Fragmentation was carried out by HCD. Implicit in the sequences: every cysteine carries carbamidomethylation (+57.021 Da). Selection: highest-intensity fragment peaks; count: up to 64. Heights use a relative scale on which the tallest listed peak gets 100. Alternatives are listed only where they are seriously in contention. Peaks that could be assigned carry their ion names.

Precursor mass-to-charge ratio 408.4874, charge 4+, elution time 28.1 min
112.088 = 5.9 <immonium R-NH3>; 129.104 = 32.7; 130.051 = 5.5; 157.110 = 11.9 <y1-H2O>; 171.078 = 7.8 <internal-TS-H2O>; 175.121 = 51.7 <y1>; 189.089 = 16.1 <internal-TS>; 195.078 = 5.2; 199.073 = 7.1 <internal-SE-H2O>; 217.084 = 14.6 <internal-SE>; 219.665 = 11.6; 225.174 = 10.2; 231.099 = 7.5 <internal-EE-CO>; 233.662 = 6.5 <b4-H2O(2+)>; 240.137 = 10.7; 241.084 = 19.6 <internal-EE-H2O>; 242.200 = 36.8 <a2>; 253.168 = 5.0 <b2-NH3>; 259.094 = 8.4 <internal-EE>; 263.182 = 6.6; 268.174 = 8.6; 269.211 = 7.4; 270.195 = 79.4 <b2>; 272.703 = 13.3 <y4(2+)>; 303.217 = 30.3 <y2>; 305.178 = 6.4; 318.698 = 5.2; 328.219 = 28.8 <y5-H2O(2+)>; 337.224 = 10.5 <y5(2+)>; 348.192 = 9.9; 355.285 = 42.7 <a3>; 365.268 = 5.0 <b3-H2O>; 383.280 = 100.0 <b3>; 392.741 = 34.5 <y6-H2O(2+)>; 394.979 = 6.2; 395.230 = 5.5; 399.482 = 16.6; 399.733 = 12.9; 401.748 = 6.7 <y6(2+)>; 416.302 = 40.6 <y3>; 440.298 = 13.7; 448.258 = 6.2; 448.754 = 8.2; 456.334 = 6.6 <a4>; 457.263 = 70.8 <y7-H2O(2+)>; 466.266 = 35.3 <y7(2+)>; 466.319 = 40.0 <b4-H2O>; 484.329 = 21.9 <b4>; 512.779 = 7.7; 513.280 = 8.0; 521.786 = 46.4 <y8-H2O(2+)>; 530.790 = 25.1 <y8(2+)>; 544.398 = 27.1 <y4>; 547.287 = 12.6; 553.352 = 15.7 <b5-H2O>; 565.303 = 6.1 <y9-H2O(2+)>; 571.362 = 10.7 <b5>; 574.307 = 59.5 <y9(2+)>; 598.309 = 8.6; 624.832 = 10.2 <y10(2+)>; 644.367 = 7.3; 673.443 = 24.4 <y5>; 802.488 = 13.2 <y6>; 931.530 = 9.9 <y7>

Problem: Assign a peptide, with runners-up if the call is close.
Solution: RILTSEEEEKLKR 0.99

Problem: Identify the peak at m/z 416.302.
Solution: The peak at m/z 416.302 belongs to y3, i.e. the last 3 residues (LKR), charge 1+.

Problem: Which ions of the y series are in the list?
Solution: y1, y2, y3, y4, y5, y6, y7, y8, y9 and y10.

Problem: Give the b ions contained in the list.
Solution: b2, b3, b4 and b5.